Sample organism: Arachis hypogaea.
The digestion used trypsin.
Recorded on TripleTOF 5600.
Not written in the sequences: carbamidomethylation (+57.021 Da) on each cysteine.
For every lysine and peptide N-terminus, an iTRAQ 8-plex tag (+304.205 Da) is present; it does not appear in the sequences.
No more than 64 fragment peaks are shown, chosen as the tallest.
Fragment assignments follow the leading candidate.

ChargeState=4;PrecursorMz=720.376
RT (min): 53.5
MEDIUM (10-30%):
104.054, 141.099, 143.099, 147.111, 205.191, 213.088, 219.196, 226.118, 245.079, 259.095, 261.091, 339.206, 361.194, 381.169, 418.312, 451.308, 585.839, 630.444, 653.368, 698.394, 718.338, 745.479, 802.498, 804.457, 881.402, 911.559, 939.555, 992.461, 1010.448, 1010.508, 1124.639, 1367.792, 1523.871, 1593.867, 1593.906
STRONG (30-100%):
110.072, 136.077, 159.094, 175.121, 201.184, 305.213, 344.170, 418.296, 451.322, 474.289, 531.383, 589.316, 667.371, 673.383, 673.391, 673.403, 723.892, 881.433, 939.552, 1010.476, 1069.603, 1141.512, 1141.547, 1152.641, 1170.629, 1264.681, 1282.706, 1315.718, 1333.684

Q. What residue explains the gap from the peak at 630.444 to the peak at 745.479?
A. The spacing of 115.035 matches asparagine (N) with deamidation, whose residue mass is 115.027.

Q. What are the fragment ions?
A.
y1 +R: 175.121
y2 +W: 361.194
y3 +I: 474.289
y4 +D: 589.316
y5 +E: 718.338
y6 +Y: 881.402
y7 +E: 1010.448
y8 +M: 1141.512
b1 +I: 418.296
b2 +I: 531.383
b3 +V: 630.444
b4 +N[Deamidated]: 745.479
b5 +G: 802.498
b6 +H: 939.555
b8 +AN: 1124.639
b10 +TG: 1282.706
b11^2 +L: 698.394
b12 +Q: 1523.871
y2-17: 344.170
y7-18: 992.461
b10-18: 1264.681
a6: 911.559
ED internal: 245.079
ME internal: 261.091
Imm-M: 104.054
Imm-H: 110.072
Imm-Y: 136.077
Imm-W: 159.094
intact tag: 305.213

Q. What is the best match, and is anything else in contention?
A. IIVN[Deamidated]GHANTGLQTLMEYEDIWR 99%

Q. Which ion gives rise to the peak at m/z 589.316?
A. The peak at m/z 589.316 is the ion y4, which here means the last 4 residues (DIWR), charge 1+.

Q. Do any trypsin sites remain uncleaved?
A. No missed sites.

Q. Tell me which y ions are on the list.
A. y1, y2, y3, y4, y5, y6, y7 and y8.

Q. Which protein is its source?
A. Protein SIEVE ELEMENT OCCLUSION B (Ahy_B06g084955, A0A444YT49), residues 635 to 656; the same sequence is also encoded elsewhere (other genes: 1).